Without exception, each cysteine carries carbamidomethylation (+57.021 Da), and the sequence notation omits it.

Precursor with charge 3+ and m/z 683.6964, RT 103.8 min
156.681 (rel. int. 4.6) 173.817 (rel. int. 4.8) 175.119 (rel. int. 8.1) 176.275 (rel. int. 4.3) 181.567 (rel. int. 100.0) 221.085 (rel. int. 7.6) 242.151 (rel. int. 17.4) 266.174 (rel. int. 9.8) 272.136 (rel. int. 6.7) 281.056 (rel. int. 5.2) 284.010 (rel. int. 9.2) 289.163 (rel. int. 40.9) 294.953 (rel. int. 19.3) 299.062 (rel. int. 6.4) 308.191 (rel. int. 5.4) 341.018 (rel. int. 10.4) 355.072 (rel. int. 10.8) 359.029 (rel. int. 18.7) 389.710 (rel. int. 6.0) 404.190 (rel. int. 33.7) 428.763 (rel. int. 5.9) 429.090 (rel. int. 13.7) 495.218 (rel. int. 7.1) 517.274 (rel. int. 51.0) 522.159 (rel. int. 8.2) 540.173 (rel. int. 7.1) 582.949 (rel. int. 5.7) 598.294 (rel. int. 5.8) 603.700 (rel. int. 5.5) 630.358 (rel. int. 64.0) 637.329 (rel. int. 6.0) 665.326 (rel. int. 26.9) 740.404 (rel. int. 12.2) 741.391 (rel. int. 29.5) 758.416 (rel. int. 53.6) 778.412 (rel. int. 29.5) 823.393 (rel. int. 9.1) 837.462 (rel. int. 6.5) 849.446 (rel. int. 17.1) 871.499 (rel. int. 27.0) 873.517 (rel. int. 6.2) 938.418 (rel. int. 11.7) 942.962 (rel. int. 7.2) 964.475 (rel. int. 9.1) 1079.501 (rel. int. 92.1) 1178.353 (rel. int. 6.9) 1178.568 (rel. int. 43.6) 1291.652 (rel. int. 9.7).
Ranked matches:
#1 (+42.01)-VDTHK(+42.01)LADDVLQLLDNR 99%
Molecular formula: C88H145N25O31
Calculated mass: 2048.0538 Da
Precursor error: +6.6 ppm
Explained intensity: 65%
Bond coverage: 13 of 16
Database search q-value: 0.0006
Protein: ATP-dependent kinase YFH7 (YFH7, P43591)
Residues: 2-18
Species: Saccharomyces cerevisiae
Residues whose order the peaks leave open: V1-H4
Ion assignments:
y1	175.119
internal-LQ	242.151
y2-NH3	272.136
y2	289.163
b6²⁺	389.710
y3	404.190
b4	495.218
y4	517.274
y5	630.358
b11-H2O²⁺	637.329
b5	665.326
y6-H2O	740.404
y6-NH3	741.391
y6	758.416
b6	778.412
b7	849.446
y7	871.499
b8	964.475
b9	1079.501
b10	1178.568
b11	1291.652

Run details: The sample is from Saccharomyces cerevisiae. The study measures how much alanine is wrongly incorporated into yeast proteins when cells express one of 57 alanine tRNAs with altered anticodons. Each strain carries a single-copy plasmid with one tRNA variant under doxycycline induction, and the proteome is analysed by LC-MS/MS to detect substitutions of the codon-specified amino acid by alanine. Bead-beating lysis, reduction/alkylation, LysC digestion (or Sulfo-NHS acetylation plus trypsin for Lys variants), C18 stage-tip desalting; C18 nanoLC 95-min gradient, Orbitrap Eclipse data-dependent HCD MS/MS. Experimental condition: material: cells; medium: medium lacking leucine and uracil. The digesting enzyme was trypsin. The spectra come from Orbitrap Eclipse, and fragmentation was by HCD.